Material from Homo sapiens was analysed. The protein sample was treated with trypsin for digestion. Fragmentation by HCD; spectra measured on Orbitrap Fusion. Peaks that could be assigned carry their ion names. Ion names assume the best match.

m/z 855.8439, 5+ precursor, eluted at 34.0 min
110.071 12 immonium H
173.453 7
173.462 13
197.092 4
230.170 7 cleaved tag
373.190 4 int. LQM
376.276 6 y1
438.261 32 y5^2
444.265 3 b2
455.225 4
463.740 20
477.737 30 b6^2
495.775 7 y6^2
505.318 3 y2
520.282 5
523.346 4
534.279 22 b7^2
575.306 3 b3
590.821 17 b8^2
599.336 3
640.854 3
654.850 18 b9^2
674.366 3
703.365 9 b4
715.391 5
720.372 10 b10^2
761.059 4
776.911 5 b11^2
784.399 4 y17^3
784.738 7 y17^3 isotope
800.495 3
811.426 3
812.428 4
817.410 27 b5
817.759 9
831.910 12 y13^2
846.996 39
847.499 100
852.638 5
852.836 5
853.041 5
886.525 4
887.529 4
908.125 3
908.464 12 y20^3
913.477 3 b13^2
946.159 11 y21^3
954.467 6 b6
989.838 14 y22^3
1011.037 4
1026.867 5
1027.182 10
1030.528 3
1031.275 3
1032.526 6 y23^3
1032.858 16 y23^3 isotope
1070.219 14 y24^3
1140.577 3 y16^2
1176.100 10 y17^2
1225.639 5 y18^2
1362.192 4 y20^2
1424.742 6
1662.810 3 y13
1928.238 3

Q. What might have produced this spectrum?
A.
1. [+229.1629]-DVMQNHLLQMLC[+57.0215]LVAMEK[+229.1629]PASTNSDDVRDEK[+229.1629] (confidence 99%)

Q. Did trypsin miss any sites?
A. The number of missed sites is 1: after R28.

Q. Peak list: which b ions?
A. b2, b3, b4, b5, b6, b7, b8, b9, b10, b11 and b13.

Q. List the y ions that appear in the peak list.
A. y1, y2, y5, y6, y13, y16, y17, y18, y20, y21, y22, y23 and y24.